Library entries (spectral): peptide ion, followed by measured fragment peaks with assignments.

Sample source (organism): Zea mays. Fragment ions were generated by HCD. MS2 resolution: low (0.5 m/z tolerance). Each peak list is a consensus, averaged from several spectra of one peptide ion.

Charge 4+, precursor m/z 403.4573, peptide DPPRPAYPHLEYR
129.4: I = 34, 130.2: I = 21, 135.9: I = 51, 147.1: I = 33
158.1: I = 14 y1-NH3, 175.2: I = 26 y1, 185.1: I = 52 a2, 207.2: I = 15
218.2: I = 23, 221.1: I = 30, 227.2: I = 14, 235.1: I = 18
249.1: I = 68, 254.2: I = 28, 279.2: I = 20, 293.2: I = 13
321.1: I = 14, 325.1: I = 17, 338.3: I = 71 y2, 341.6: I = 17
359.3: I = 30 y5 2+, 362.2: I = 47, 394.4: I = 13, 396.4: I = 28
407.8: I = 16 y6 2+, 410.4: I = 22, 422.3: I = 31, 444.4: I = 19
467.2: I = 94 y3 or y11 3+, 475.4: I = 24, 557.4: I = 52, 558.4: I = 18
580.4: I = 87 y4, 581.3: I = 19 y4 M+1, 585.4: I = 100, 586.4: I = 31
682.4: I = 18, 717.4: I = 39 y5, 718.5: I = 14 y5 M+1, 814.5: I = 29 y6
How sure: 99%